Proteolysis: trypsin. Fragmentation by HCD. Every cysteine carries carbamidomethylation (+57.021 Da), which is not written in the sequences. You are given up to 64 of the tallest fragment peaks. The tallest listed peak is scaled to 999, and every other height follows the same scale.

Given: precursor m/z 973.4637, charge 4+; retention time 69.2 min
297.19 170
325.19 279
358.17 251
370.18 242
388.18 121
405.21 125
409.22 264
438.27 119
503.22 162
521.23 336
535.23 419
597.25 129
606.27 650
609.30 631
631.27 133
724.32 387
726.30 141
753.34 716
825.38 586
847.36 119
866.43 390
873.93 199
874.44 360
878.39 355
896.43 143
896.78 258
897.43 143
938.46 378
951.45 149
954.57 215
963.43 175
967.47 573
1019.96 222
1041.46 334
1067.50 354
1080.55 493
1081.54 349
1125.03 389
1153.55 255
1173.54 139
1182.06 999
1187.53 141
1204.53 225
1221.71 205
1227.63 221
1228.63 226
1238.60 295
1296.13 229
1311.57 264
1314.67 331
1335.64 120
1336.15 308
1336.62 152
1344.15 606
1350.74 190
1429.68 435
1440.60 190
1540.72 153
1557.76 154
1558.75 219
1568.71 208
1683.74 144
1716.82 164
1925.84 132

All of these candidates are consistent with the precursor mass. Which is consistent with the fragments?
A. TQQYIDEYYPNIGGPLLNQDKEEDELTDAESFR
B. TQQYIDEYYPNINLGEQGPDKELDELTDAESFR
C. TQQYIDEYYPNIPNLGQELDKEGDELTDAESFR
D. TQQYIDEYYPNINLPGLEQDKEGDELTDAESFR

Selected: A, TQQYIDEYYPNIGGPLLNQDKEEDELTDAESFR.

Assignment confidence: 0.90
Peaks accounted for:
409.22: y3
609.30: y5
724.32: y6
825.38: y7
938.46: y8
1067.50: y9
1311.57: y11
1440.60: y12
1568.71: y13
1683.74: y14
1925.84: y16
963.43: y16++
1019.96: y17++
1125.03: y19++
1153.55: y20++
1182.06: y21++
1238.60: y22++
1344.15: y24++
896.43: y24+++
358.17: b3
521.23: b4
878.39: b7
1041.46: b8
1204.53: b9
1173.54: y21-NH3++
1335.64: y24-NH3++
325.19: internal PNI
405.21: internal QYI
438.27: internal PLLN